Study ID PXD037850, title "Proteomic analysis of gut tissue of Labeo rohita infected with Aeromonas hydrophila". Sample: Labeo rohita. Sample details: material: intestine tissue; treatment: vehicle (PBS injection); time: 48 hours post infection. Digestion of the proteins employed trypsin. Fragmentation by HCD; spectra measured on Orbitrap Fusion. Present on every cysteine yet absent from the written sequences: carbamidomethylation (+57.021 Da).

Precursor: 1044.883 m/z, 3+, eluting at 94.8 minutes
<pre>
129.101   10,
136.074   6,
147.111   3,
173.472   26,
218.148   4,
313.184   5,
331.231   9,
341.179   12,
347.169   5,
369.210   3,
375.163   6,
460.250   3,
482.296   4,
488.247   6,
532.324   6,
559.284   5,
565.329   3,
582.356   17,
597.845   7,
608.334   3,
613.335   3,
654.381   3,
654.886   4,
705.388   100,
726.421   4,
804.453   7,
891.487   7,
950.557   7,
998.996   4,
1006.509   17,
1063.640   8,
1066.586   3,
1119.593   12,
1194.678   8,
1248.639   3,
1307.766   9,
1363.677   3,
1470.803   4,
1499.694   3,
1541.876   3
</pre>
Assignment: KLPSGVPASLLMLYADNNEIDSVPGGYLAK (confidence 0.99)
Modifications: none | Monoisotopic mass: 3131.6213 Da | Bonds covered: 15 of 29 | Taxon: Labeo rohita | Observed mass: 3131.627 Da
Annotated peaks: {"y1": 147.111, "y2": 218.148, "y3": 331.231, "y6": 608.334, "y7": 705.388, "y8": 804.453, "y9": 891.487, "y10": 1006.509, "y11": 1119.593, "y12": 1248.639, "b6": 582.356, "b10": 950.557, "b11": 1063.640, "b11^2": 532.324, "b12": 1194.678, "b12^2": 597.845, "b13": 1307.766, "b13^2": 654.381, "y1-H2O": 129.101, "b6-NH3": 565.329, "b19-NH3^2": 998.996, "int(PSGV)": 341.179, "int(PASL)": 369.210, "int(PGGY)": 375.163, "int(PASLL)": 482.296, "int(PGGYL)": 488.247, "int(PGGYLA)": 559.284, "int(PASLLM)": 613.335, "immonium Y": 136.074, "b13^2+i": 654.886}